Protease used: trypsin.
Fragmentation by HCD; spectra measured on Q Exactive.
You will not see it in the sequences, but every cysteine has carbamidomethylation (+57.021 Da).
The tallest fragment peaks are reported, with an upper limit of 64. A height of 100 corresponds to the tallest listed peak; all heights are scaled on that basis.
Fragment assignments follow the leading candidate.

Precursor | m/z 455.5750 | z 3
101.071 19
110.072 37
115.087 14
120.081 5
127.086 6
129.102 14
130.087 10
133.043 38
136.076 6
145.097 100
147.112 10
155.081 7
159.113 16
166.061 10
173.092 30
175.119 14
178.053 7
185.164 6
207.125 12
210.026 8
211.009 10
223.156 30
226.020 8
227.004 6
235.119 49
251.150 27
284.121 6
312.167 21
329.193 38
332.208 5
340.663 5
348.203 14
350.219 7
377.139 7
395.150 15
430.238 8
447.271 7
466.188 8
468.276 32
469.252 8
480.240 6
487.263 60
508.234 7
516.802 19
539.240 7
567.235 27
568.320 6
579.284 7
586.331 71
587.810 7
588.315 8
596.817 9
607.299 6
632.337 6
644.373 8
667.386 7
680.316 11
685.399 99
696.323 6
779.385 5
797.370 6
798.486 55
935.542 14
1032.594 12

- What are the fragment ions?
  - 175.119: y1 +R
- 329.193: y3 +PG
- 430.238: y4 +T
- 487.263: y5 +G
- 586.331: y6 +V
- 685.399: y7 +V
- 798.486: y8 +I
- 935.542: y9 +H
- 468.276: y9(2+)
- 1032.594: y10 +P
- 516.802: y10(2+)
- 596.817: y11(2+) +C
- 632.337: y12(2+) +A
- 173.092: b2 +TA
- 567.235: b5 +CPH
- 284.121: b5(2+)
- 680.316: b6 +I
- 340.663: b6(2+)
- 779.385: b7 +V
- 312.167: y3-NH3
- 469.252: y5-H2O
- 568.320: y6-H2O
- 667.386: y7-H2O
- 587.810: y11-H2O(2+)
- 155.081: b2-H2O
- 145.097: a2
- 539.240: a5
- 207.125: PH-CO internal
- 223.156: HI-CO internal
- 235.119: PH internal
- 251.150: HI internal
- 348.203: PHI internal
- 350.219: HIV internal
- 395.150: CPH internal
- 447.271: PHIV internal
- 466.188: ACPH internal
- 508.234: CPHI internal
- 110.072: imm(H)
- 133.043: imm(C(cam))
- 588.315: y11-H2O(2+) 13C

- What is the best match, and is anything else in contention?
  TACPHIVVGTPGR (confidence 0.99)